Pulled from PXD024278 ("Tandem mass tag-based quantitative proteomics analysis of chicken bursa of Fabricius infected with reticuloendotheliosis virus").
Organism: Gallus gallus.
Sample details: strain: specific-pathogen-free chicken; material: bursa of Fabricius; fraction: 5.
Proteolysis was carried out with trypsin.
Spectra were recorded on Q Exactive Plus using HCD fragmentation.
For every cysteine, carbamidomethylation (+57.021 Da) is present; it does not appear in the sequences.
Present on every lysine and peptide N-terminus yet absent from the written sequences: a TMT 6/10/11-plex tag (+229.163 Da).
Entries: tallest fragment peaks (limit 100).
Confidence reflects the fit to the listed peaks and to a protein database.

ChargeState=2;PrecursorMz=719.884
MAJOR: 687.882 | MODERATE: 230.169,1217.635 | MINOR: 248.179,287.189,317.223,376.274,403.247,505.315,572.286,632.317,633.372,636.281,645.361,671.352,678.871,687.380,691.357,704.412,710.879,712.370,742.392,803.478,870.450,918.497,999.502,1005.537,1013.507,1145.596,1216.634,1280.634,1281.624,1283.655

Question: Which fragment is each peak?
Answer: 376.274 is y1, 505.315 is y2, 633.372 is y3, 704.412 is y4, 803.478 is y5, 918.497 is y6, 1005.537 is y7, 287.189 is b1, 636.281 is b4, 687.380 is y4-NH3, 572.286 is b4-CH4SO, 671.352 is b5-CH4SO, 742.392 is b6-CH4SO, 870.450 is b7-CH4SO, 687.882 is parent-CH4SO^2, 710.879 is parent-H2O^2, 230.169 is whole tag

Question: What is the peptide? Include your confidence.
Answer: GM[+15.9949]SDVAQEK
Conf.: secure, 99%
Could also be: none in contention